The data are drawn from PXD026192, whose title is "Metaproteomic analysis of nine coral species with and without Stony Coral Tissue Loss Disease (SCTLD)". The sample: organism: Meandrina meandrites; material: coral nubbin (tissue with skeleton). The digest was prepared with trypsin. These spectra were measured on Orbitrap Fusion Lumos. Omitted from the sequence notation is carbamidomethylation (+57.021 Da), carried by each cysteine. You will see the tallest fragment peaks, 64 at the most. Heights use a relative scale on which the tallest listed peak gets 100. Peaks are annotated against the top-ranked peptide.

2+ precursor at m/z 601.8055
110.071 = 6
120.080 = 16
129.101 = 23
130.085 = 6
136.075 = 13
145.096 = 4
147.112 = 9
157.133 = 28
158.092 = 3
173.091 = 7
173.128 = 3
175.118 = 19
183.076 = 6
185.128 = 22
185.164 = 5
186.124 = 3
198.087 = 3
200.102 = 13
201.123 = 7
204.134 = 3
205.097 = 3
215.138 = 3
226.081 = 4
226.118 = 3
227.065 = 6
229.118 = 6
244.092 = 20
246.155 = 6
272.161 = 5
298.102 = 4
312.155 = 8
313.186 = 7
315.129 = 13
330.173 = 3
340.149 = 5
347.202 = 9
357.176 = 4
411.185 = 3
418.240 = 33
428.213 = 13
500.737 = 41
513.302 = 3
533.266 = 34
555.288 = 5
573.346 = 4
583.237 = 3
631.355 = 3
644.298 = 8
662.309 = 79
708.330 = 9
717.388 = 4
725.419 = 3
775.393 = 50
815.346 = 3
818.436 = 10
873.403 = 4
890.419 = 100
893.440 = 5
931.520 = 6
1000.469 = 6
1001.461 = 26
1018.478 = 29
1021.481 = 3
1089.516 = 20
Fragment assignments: y1 = 175.12; y2 = 246.16; y3 = 347.20; y4 = 418.24; y5 = 533.27; y6 = 662.31; y7 = 775.39; y8 = 890.42; y9 = 1018.48; y10 = 1089.52; b2 = 185.13; b3 = 313.19; b4 = 428.21; y1-NH3 = 158.09; y3-NH3 = 330.17; y6-H2O = 644.30; y9-H2O = 1000.47; y9-H2O 2+ = 500.74; b4-NH3 = 411.19; a2 = 157.13; internal AT-CO = 145.10; internal AT = 173.09; internal AQ = 200.10; internal DI-CO = 201.12; internal DI = 229.12; internal QD = 244.09; internal AQD = 315.13; internal QDI = 357.18
Best match: LAQDIEDATAR
Posterior probability: 99%
Other contenders: none found
Monoisotopic mass: 1201.5939 Da | Precursor mass error: +2.1 ppm | Intensity explained: 72% | Observed mass: 1201.596 Da | Order not fixed by the main ion series: none